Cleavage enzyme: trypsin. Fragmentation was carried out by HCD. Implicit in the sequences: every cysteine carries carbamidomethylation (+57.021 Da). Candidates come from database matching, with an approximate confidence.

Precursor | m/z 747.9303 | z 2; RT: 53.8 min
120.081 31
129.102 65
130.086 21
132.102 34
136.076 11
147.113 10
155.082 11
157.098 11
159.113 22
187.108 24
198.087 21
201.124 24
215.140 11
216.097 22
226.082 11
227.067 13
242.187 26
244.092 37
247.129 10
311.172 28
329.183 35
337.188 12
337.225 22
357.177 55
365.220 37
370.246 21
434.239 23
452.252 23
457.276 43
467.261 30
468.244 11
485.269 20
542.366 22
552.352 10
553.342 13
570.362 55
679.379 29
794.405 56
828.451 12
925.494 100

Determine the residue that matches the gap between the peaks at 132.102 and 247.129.
Here the gap is 115.027, a match for aspartate (D) with its residue mass of 115.027.

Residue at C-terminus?
Leucine or isoleucine, symbol L/I.

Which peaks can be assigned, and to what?
y1 (132.102), b2 (242.187), y2 (247.129), internal QSL-H2O (311.172), internal QSL (329.183), y3-H2O (357.177), internal LPPG (365.220), b3 (370.246), internal PPGLS (452.252), b4 (457.276), a5 (542.366), b5-H2O (552.352), b5 (570.362), y8 (828.451), y9 (925.494)

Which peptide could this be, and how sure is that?
LKQSLPPGLSVQDL (confident)

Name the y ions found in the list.
y1, y2, y8 and y9.